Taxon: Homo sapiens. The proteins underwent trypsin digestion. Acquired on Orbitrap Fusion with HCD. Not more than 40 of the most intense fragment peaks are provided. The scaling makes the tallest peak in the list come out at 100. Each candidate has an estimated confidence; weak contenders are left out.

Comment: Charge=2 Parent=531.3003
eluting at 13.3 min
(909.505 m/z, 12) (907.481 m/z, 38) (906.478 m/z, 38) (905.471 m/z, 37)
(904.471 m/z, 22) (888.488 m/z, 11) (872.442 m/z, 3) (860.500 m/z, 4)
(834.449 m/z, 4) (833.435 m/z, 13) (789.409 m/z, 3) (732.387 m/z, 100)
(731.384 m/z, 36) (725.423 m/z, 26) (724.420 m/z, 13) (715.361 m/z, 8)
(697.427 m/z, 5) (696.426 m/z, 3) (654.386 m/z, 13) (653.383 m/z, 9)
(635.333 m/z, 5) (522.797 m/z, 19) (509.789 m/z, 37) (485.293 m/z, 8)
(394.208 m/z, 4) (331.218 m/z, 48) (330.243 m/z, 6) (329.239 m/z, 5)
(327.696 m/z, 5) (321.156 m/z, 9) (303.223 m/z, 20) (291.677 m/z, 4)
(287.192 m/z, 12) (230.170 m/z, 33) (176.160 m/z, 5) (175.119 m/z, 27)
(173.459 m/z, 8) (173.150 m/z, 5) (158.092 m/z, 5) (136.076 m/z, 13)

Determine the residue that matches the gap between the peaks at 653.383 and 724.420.
The observed gap, 71.037, agrees with the residue mass of alanine (A), 71.037.

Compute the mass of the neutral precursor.
It comes to 1060.586 Da, via (m/z − 1.00728) × 2.

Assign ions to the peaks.
175.119 [y1], 731.384 [y7], 331.218 [b1], 485.293 [b3], 653.383 [b5], 724.420 [b6], 158.092 [y1-17], 321.156 [y2-17], 303.223 [a1], 696.426 [a6], 394.208 [int(PGPAA)], 136.076 [imm. Y], 230.170 [intact tag]

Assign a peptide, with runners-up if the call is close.
[TMT6plex]-TPGPAAYR
Conf.: secure, 99%

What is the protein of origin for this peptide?
Ciliary microtubule associated protein 1A (CIMAP1A, Q96PU9), residues 179 to 186.